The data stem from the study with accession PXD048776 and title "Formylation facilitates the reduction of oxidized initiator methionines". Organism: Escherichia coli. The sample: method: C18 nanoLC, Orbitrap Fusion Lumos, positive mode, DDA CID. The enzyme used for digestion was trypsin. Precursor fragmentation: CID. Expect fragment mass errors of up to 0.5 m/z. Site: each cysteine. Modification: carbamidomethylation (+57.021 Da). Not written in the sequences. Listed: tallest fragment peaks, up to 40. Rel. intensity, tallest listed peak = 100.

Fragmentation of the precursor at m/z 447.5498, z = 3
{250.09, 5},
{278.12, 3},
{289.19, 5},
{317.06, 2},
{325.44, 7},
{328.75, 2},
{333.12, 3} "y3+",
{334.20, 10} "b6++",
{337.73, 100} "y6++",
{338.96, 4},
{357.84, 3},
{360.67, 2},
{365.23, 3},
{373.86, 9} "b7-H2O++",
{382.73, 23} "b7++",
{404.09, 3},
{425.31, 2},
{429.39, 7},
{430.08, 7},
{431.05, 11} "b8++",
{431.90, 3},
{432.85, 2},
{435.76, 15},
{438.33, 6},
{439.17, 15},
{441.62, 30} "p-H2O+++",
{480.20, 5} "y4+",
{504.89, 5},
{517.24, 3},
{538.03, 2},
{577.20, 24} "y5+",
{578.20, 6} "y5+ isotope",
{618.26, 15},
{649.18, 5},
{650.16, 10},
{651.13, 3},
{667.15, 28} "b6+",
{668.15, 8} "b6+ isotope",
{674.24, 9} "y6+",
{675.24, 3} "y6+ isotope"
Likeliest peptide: QNHGTEPPFTGR [0.90]
Mods: none | Formula: C57H85N19O19 | Theoretical neutral mass: 1339.6269 Da | Error: +0.5 ppm | Share of listed intensity explained: 66% | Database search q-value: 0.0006 | Protein match: Peptide methionine sulfoxide reductase MsrB (msrB, P0A748) | Residues: 23-34 | Precursor neutral mass: 1339.628 Da | Order not shown by the fragments: Q1-E6, T10-R12